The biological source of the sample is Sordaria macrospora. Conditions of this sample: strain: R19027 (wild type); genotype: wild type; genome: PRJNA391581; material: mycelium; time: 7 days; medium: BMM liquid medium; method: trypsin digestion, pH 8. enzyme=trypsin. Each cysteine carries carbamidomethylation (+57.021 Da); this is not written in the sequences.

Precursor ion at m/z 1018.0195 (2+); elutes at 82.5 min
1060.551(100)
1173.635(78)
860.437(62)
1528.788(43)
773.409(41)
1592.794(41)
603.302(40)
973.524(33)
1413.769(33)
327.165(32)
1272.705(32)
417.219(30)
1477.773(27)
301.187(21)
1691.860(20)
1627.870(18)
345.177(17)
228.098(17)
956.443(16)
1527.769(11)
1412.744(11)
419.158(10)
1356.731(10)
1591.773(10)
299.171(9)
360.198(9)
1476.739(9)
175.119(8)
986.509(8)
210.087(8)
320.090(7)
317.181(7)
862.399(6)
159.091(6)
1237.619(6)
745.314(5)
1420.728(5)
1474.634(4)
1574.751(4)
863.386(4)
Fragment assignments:
ion	m/z
y1 +R	175.12
y3 +GQ	360.20
y4 +G	417.22
y5 +W	603.30
y7 +GL	773.41
y8 +S	860.44
y9 +L	973.52
y10 +S	1060.55
y11 +L	1173.64
y12 +V	1272.71
y15 +DGM[Oxidation]	1591.77
b4	345.18
b9	862.40
y15-NH3	1574.75
b3-H2O	228.10
b4-H2O	327.17
b8-H2O	745.31
a4	317.18
int DGM[Oxidation]	320.09
int VDGM[Oxidation]	419.16
imm W	159.09
Proposed sequence: ASSVVDGM[Oxidation]VLSLSGLWGGQR
Conf.: 99%
Also possible: nothing close
PTMs: oxidation on M8
Formula: C87H143N25O29S
Theoretical neutral mass: 2034.0204 Da
Error: +2.0 ppm
Protein match: NAD(P)-binding domain-containing protein (SMACR_05872, A0A8S8ZKC5)
Residues: 179-198
Species: Sordaria macrospora